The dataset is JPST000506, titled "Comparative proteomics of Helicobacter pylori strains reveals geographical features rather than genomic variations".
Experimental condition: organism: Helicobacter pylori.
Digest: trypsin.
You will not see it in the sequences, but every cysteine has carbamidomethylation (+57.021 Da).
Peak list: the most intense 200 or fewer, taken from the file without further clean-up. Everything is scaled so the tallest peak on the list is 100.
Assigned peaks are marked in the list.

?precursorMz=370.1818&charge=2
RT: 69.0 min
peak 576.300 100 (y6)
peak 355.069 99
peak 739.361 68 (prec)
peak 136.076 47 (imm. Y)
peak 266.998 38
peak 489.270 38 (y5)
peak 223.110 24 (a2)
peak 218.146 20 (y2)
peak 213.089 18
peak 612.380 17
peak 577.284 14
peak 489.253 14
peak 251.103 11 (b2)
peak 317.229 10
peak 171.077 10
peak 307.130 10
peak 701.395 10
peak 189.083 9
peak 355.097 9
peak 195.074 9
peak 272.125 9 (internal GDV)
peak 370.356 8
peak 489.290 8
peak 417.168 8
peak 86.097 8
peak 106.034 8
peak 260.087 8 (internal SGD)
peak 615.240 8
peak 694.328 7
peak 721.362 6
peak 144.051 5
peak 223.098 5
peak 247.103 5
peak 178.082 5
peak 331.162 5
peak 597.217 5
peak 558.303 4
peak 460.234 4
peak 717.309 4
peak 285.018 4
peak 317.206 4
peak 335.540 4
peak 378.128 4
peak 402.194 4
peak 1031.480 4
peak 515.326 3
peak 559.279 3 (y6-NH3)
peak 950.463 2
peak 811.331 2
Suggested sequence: YSGDVAK
Est. probability: 75%